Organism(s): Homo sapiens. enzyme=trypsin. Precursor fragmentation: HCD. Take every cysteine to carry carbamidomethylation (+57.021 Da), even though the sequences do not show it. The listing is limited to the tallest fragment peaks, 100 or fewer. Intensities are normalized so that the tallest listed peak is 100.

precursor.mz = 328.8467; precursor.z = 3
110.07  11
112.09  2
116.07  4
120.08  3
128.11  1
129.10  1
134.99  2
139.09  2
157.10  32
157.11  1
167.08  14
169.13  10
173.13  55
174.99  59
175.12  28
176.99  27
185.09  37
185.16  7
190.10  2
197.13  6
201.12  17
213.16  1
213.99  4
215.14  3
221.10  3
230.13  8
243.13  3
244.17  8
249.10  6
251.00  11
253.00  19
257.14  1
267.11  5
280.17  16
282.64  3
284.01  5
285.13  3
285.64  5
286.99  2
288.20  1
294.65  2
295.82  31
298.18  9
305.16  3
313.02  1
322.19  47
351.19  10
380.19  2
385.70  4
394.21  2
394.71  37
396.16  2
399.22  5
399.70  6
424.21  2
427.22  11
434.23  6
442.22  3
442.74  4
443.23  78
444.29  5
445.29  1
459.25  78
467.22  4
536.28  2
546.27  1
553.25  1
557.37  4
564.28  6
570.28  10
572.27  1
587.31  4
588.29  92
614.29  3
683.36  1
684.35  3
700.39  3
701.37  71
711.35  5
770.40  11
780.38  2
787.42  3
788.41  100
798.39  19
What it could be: {"VPSLQ[Deamidated]HFR": "99%"}
Modified residues: deamidation on Q5
Calculated monoisotopic mass: 983.5189 Da
Bonds covered: 7 of 7
Observed mass: 983.518 Da
Residues the ladder does not order: none
Fragment assignments: 788.41 is y6 | 588.29 is y4 | 459.25 is y3 | 443.23 is y7++ | 701.37 is y5 | 173.13 is internal-SL-CO | 322.19 is y2 | 185.09 is internal-PS | 394.71 is y6++ | 157.10 is internal-PS-CO | 295.82 is y7+++ | 175.12 is y1 | 201.12 is internal-SL | 280.17 is internal-PSL-H2O | 167.08 is internal-PS-H2O | 770.40 is y6-H2O | 427.22 is internal-PSLQ[Deamidated] | 110.07 is imm. H | 570.28 is y4-H2O | 169.13 is a2 | 351.19 is y5++ | 298.18 is internal-PSL | 230.13 is y3++ | 564.28 is internal-PSLQ[Deamidated]H | 434.23 is y7-H2O++ | 197.13 is b2 | 267.11 is internal-Q[Deamidated]H | 711.35 is internal-PSLQ[Deamidated]HF | 385.70 is y6-H2O++ | 467.22 is internal-SLQ[Deamidated]H | 442.22 is y3-NH3 | 305.16 is y2-NH3 | 684.35 is y5-NH3 | 285.13 is internal-HF | 243.13 is internal-LQ[Deamidated] | 215.14 is internal-LQ[Deamidated]-CO | 120.08 is imm. F | 294.65 is y4++ | 112.09 is imm. R-NH3 | 380.19 is internal-LQ[Deamidated]H | 157.11 is y1-H2O | 257.14 is internal-HF-CO